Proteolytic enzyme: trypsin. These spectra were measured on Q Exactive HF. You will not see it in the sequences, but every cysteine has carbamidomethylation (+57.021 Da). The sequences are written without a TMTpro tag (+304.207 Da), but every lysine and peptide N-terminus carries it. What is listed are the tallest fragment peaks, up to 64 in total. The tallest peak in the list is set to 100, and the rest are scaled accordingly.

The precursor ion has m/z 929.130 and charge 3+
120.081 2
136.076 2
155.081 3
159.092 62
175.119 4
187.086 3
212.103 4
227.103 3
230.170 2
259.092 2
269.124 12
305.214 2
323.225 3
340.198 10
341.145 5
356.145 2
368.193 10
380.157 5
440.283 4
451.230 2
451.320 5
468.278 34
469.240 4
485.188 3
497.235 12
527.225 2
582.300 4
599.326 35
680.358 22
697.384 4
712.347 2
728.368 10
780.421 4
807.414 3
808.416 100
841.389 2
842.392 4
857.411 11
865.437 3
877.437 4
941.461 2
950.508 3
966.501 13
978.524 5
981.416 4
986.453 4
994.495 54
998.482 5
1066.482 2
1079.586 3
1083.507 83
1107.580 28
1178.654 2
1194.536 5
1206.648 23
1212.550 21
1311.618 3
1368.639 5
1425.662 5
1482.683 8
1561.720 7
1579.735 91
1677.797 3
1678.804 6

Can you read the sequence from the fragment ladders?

The precursor is at m/z 929.130, its charge is 3+, and its neutral mass is 2784.368 Da.

With water plus a proton (19.018) as the starting point, the y ladder from the C-terminus reads:
y1 175.119: +156.101 = R
y? 599.326: +424.207 = residues left unassigned
y? 728.368: +129.042 = E
y? 857.411: +129.043 = E
y? 986.453: +129.042 = E
y? 1083.507: +97.054 = P
y? 1212.550: +129.043 = E
y? 1311.618: +99.068 = V
y? 1368.639: +57.021 = G
y? 1425.662: +57.023 = G
y? 1482.683: +57.021 = G
y? 1579.735: +97.052 = P
y? 1678.804: +99.069 = V
From the final y ion to the whole peptide (MH+): 1106.57 = residues left unassigned

Beginning at a proton (1.007), read the b ions from the N-terminus:
b1 468.278: +467.271 = Y with the terminal +304.21
b3 680.358: +212.080 = tentatively D + P, order unknown
b4 808.416: +128.058 = Q
b5 994.495: +186.079 = W
b6 1107.580: +113.085 = L/I
b7 1206.648: +99.068 = V

These singly charged ions give only part of the sequence: Y[212.080 Da]QWLVPGGGVEPEEE[424.207 Da]R. Leu and Ile weigh the same, so both are written L.

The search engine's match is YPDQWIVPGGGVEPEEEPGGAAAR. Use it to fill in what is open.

- PD: calculated 212.080, observed 212.080
- PGGAAA: calculated 424.207, observed 424.207
Calculated mass 2784.368 Da; observed 2784.368 Da.

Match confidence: near certain
What each peak is:
136.08  imm(Y)
155.08  int PG
159.09  imm(W)
175.12  y1
212.10  int PGG
227.10  int EP
259.09  int EE
269.12  int PGGG
305.21  intact tag
341.15  int PDQ
356.15  int EPE
368.19  int PGGGV
440.28  a1
468.28  b1
485.19  int EPEE
497.24  int PGGGVE
527.23  int PDQW
582.30  y7-NH3
599.33  y7
680.36  b3
728.37  y8
780.42  a4
808.42  b4
857.41  y9
966.50  a5
986.45  y10
994.50  b5
1066.48  y11-NH3
1079.59  a6
1083.51  y11
1107.58  b6
1178.65  a7
1194.54  y12-H2O
1206.65  b7
1212.55  y12
1311.62  y13
1368.64  y14
1425.66  y15
1482.68  y16
1561.72  y17-H2O
1579.74  y17
1678.80  y18